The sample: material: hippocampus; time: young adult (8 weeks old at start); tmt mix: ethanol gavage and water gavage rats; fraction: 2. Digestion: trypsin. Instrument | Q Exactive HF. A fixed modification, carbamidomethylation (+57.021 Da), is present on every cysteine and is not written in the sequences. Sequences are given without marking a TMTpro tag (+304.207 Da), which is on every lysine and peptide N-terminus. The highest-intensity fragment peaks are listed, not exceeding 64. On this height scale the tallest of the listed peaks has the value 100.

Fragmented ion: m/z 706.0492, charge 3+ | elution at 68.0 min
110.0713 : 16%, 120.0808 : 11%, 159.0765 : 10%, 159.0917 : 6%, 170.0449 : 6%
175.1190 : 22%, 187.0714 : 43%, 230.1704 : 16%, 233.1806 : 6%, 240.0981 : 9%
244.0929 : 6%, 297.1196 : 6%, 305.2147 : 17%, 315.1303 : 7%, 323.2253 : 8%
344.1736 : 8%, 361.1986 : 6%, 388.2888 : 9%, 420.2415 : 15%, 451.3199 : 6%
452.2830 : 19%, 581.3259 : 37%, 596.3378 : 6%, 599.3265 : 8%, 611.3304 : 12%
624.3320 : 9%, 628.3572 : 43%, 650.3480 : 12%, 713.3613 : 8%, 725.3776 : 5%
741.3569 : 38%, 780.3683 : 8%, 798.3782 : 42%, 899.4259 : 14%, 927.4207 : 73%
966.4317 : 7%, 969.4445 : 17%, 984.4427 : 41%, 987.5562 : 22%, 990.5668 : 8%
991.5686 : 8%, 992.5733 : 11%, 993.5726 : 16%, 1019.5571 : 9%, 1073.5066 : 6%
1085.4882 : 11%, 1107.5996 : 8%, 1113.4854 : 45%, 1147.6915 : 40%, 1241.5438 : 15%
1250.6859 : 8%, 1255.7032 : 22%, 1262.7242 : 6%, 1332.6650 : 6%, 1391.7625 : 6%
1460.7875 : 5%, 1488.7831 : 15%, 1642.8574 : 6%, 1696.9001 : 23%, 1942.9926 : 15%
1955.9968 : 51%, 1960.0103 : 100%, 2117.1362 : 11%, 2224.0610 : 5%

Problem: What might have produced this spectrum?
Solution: {"DGFTEDSKPGIWR": "confident"}

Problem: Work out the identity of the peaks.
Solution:
120.0808	immonium F
159.0917	immonium W
175.1190	y1
305.2147	tag ion
344.1736	y2-NH3
361.1986	y2
420.2415	b1
596.3378	a3
611.3304	y5-NH3
624.3320	b3
628.3572	y5
725.3776	b4
969.4445	b6
1147.6915	y7
1262.7242	y8
1391.7625	y9
1460.7875	a8
1488.7831	b8
1642.8574	b10
1696.9001	y12

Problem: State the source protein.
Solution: E3 ubiquitin-protein ligase pellino homolog (Peli1, A6JQ36), residues 195 to 207.